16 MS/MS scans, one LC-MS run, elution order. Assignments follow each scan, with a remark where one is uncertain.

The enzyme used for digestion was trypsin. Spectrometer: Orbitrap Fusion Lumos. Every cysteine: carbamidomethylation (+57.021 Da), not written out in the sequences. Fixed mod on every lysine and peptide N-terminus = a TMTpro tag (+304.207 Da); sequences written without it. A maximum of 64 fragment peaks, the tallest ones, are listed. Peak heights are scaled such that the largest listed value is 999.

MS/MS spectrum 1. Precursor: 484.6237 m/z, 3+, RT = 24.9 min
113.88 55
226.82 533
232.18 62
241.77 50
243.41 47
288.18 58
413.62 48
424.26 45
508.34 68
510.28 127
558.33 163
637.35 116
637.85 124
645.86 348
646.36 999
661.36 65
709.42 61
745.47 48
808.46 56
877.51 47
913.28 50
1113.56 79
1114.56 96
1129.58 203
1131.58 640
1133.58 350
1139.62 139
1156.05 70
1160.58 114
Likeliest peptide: GGRPASNGK
ID confidence: likely
Matched peaks: 508.34 = y2, 709.42 = y4, 877.51 = y6, 288.18 = b3²⁺, 558.33 = b3-NH3

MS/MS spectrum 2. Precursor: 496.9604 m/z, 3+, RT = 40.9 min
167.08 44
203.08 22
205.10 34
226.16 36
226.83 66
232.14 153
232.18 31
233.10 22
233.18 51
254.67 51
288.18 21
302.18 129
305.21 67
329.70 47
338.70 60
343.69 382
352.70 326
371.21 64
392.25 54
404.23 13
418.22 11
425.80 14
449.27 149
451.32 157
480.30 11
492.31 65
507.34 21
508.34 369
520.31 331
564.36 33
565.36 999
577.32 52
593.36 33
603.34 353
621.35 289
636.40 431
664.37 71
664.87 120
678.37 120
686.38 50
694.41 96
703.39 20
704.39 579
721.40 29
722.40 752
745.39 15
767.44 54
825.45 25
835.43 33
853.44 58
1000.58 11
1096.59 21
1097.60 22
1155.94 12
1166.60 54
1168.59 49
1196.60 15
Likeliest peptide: not identified
Several fragments fit a peptide of similar m/z: SGATTMAGGK (3+, m/z 496.95): 449.27 = b2, 451.32 = y1, 508.34 = y2, 520.31 = b3, 565.36 = y3, 621.35 = b4, 636.40 = y4, 722.40 = b5, 767.44 = y5, 853.44 = b6

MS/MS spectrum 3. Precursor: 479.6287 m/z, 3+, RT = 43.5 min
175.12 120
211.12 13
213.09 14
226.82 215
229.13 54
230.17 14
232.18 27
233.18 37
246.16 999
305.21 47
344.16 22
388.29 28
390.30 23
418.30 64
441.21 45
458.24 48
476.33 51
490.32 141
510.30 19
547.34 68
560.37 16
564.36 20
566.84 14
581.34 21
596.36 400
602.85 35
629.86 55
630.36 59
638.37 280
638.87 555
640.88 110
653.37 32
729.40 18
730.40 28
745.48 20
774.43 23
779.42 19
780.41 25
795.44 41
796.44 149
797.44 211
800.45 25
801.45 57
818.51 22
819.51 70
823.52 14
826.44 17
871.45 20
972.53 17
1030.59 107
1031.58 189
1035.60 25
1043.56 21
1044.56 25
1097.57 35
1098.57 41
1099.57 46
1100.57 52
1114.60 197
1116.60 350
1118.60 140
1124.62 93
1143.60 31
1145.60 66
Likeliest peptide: LEKPDAR
ID confidence: likely
Matched peaks: 175.12 = y1, 246.16 = y2, 458.24 = y4, 510.30 = y6²⁺, 418.30 = b1, 547.34 = b2, 490.32 = b3²⁺, 596.36 = b5²⁺, 229.13 = y2-NH3, 344.16 = y3-NH3, 441.21 = y4-NH3, 390.30 = a1, 774.43 = int EKPD, 305.21 = intact tag

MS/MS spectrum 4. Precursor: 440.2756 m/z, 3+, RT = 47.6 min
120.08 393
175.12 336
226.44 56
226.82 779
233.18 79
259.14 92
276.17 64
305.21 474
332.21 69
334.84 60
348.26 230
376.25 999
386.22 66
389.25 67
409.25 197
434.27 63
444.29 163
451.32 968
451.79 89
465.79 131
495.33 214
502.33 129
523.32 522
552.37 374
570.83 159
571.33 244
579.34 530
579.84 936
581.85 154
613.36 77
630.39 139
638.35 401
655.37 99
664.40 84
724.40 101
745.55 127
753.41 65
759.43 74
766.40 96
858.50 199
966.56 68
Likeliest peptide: RVEQLITR
ID confidence: near certain
Matched peaks: 175.12 = y1, 276.17 = y2, 389.25 = y3, 502.33 = y4, 630.39 = y5, 759.43 = y6, 858.50 = y7, 409.25 = b4²⁺, 465.79 = b5²⁺, 259.14 = y2-NH3, 613.36 = y5-NH3, 434.27 = precursor-H2O³⁺, 305.21 = intact tag

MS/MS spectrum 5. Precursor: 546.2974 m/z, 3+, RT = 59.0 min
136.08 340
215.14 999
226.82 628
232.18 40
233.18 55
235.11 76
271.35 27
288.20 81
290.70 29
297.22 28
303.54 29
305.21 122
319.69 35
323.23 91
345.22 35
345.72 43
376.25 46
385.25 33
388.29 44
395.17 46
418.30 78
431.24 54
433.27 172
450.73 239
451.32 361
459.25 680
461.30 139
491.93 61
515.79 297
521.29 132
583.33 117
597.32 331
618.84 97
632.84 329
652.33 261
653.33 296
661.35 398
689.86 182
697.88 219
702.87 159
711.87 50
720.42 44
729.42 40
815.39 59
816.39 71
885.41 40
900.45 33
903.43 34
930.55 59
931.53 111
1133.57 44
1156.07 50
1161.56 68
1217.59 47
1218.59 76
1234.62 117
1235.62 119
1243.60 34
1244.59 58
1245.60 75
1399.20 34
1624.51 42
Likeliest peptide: GHRFDIYAGTPV
ID confidence: likely
Matched peaks: 215.14 = y2, 459.25 = b5²⁺, 515.79 = b6²⁺, 597.32 = b7²⁺, 632.84 = b8²⁺, 661.35 = b9²⁺, 711.87 = b10²⁺, 319.69 = b3-NH3²⁺, 450.73 = b5-NH3²⁺, 702.87 = b10-H2O²⁺, 235.11 = int YA, 136.08 = imm. Y, 305.21 = intact tag

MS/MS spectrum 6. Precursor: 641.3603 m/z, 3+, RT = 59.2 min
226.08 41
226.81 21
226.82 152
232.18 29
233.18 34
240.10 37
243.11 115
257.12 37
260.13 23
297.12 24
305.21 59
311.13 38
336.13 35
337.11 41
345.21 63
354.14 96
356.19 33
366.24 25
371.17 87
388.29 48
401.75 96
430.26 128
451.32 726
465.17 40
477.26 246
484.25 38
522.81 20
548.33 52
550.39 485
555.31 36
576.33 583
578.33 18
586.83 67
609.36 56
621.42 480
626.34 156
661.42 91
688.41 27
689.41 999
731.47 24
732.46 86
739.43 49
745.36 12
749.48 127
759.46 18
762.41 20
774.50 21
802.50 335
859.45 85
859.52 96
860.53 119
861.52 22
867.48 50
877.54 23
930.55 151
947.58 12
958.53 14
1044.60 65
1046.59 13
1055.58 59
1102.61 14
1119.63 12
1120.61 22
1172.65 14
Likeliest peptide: SYALQPVPSTQASIR
ID confidence: likely
Matched peaks: 762.41 = y7, 859.45 = y8, 958.53 = y9, 1055.58 = y10, 555.31 = b2, 626.34 = b3, 739.43 = b4, 867.48 = b5, 1046.59 = b7-NH3, 305.21 = intact tag
Further peaks fit a co-eluting peptide: GDVIIGANQQAVK (3+, m/z 641.05): 451.32 = y1, 477.26 = b2, 550.39 = y2, 576.33 = b3, 621.42 = y3, 689.41 = b4, 749.48 = y4, 802.50 = b5, 877.54 = y5, 930.55 = b7, 1044.60 = b8, 1172.65 = b9

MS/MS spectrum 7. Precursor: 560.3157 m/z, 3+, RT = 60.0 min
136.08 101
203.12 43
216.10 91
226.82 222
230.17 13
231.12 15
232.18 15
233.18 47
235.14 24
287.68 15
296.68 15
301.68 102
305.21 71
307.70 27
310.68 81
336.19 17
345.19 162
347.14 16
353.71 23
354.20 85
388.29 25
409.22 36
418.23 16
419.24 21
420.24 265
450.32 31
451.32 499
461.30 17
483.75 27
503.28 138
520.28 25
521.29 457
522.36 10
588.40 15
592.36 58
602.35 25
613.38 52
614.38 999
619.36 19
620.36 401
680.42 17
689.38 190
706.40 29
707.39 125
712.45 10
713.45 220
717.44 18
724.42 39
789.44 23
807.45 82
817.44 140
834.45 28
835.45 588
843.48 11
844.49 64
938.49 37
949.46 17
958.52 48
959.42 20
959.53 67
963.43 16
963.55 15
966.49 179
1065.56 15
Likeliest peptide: none found

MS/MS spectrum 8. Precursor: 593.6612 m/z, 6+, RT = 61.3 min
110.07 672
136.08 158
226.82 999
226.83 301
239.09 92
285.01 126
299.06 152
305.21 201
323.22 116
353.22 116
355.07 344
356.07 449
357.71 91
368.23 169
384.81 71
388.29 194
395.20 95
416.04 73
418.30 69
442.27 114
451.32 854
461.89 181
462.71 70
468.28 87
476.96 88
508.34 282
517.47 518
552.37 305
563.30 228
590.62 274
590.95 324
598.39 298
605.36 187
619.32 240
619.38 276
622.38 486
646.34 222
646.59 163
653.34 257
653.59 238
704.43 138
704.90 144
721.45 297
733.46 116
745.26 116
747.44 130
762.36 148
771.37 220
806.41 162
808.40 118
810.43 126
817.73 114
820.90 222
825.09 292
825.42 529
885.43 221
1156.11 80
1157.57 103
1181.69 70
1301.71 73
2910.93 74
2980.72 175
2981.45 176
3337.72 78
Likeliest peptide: YDSTHGRFDGTVEVKDGHLIVNGK
ID confidence: very likely
Matched peaks: 451.32 = y1, 508.34 = y2, 622.38 = y3, 721.45 = y4, 468.28 = b1, 461.89 = b9³⁺, 820.90 = b12²⁺, 885.43 = b13²⁺, 590.62 = b13³⁺, 825.09 = b17³⁺, 605.36 = y3-NH3, 704.43 = y4-NH3, 762.36 = b11-H2O²⁺, 110.07 = imm. H, 136.08 = imm. Y, 305.21 = intact tag, 590.95 = b13³⁺ 13C, 825.42 = b17³⁺ 13C

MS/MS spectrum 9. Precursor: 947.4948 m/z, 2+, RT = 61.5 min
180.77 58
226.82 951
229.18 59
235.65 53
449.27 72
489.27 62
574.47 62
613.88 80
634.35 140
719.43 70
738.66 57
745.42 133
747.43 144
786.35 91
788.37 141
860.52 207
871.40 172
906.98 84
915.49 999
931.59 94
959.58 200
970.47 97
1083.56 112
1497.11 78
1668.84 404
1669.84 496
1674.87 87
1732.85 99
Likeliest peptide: GSANILVM[+15.9949]PNMEAAR
ID confidence: very likely
Matched peaks: 788.37 = y7, 449.27 = b2, 634.35 = b4, 747.43 = b5, 860.52 = b6, 959.58 = b7, 871.40 = y8-CH4SO, 970.47 = y9-CH4SO, 1083.56 = y10-CH4SO, 719.43 = a5, 931.59 = a7, 915.49 = precursor-CH4SO²⁺

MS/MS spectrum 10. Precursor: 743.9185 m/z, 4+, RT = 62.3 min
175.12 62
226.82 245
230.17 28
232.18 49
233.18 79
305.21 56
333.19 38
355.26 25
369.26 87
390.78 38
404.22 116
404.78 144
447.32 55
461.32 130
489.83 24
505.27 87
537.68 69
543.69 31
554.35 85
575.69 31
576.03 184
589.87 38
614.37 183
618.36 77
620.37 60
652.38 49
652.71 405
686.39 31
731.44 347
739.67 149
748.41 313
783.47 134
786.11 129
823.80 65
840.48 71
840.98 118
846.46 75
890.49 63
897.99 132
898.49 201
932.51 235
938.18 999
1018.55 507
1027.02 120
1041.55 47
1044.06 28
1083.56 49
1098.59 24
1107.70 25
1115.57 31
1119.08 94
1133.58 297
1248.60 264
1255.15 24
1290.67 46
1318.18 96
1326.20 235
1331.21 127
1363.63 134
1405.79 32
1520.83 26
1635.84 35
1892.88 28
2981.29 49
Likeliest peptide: KAIDAAERAQPEWEALPAIER
ID confidence: toss-up
Matched peaks: 175.12 = y1, 898.49 = y8, 369.26 = b1²⁺, 404.78 = b2²⁺, 461.32 = b3²⁺, 1107.70 = b5, 554.35 = b5²⁺, 589.87 = b6²⁺, 305.21 = intact tag

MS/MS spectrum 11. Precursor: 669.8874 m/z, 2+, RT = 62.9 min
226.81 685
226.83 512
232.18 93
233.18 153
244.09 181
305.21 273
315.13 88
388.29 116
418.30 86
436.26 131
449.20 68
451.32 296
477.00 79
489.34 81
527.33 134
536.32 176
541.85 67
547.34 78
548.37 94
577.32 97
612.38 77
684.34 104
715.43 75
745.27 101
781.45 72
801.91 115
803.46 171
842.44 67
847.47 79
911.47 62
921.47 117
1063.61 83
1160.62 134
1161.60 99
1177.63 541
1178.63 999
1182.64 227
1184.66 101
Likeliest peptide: LAQGEFLTR
ID confidence: likely
Matched peaks: 536.32 = y4, 921.47 = y8, 418.30 = b1, 489.34 = b2, 803.46 = b5, 1063.61 = b7, 305.21 = intact tag

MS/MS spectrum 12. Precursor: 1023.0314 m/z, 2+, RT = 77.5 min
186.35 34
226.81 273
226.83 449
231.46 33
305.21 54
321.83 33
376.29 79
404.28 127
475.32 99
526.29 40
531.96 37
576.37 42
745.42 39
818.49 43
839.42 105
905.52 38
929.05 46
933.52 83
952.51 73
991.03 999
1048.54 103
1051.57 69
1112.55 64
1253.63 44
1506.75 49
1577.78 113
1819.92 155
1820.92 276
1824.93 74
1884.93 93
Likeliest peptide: VATLEDATEM[+15.9949]VNLYR
ID confidence: very likely
Matched peaks: 1112.55 = y9, 404.28 = b1, 475.32 = b2, 576.37 = b3, 818.49 = b5, 933.52 = b6, 1048.54 = y9-CH4SO, 1506.75 = y13-CH4SO, 1577.78 = b12-NH3, 376.29 = a1, 905.52 = a6, 991.03 = precursor-CH4SO²⁺, 305.21 = intact tag

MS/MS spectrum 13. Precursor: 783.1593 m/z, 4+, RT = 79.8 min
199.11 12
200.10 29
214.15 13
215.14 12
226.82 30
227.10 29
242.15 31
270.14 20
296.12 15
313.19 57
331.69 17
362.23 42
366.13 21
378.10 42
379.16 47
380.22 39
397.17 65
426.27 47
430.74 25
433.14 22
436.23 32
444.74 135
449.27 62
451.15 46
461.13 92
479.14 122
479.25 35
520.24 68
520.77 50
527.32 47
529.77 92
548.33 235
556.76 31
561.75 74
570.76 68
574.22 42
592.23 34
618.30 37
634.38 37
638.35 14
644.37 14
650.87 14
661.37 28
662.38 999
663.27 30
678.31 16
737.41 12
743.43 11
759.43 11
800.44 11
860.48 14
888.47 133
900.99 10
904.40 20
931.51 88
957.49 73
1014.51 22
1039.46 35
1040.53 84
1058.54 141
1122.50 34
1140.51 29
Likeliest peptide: DAFVSNNYDSLDALPAGSIVGTSSLRR
ID confidence: toss-up
Matched peaks: 650.87 = y13²⁺, 800.44 = y16²⁺, 638.35 = b3, 737.41 = b4

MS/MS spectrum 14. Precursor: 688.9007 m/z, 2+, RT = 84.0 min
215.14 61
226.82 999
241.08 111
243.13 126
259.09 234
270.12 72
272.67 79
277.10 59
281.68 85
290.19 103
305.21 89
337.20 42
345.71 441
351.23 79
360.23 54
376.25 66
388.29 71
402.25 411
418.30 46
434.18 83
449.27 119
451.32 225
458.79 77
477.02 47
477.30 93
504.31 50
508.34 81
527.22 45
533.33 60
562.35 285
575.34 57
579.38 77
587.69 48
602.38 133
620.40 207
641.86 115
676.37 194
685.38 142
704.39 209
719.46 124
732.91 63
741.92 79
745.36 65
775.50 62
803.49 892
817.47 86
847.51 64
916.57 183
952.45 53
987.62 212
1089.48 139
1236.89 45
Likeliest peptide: GSLQLLAIEE
ID confidence: very likely
Matched peaks: 277.10 = y2, 449.27 = b2, 562.35 = b3, 803.49 = b5, 916.57 = b6, 987.62 = b7, 259.09 = y2-H2O, 775.50 = a5, 305.21 = intact tag

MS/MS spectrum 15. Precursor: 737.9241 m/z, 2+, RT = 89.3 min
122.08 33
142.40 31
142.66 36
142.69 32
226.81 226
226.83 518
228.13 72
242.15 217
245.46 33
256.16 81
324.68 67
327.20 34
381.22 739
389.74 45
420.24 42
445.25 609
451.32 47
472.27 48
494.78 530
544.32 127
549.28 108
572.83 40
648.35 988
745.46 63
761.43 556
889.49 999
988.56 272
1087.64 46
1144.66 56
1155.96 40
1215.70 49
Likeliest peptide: DEVLQVVGAIAG
ID confidence: near certain
Matched peaks: 420.24 = b1, 549.28 = b2, 648.35 = b3, 761.43 = b4, 889.49 = b5, 988.56 = b6, 1087.64 = b7, 1144.66 = b8, 1215.70 = b9, 242.15 = y3-H2O, 228.13 = int QV, 256.16 = int VVG, 327.20 = int QVV

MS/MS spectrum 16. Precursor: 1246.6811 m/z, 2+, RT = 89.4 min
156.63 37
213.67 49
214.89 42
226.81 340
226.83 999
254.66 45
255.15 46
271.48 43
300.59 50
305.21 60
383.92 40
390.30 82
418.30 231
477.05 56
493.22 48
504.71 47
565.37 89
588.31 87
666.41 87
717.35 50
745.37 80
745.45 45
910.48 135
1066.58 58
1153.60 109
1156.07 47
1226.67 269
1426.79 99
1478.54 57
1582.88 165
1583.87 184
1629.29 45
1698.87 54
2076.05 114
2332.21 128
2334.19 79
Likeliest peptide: IFTEDGVSIPVTVIEVEANR
ID confidence: very likely
Matched peaks: 588.31 = y5, 717.35 = y6, 1226.67 = y11, 1426.79 = y13, 1582.88 = y15, 418.30 = b1, 565.37 = b2, 666.41 = b3, 910.48 = b5, 1066.58 = b7, 1153.60 = b8, 390.30 = a1, 305.21 = intact tag, 1583.87 = y15 13C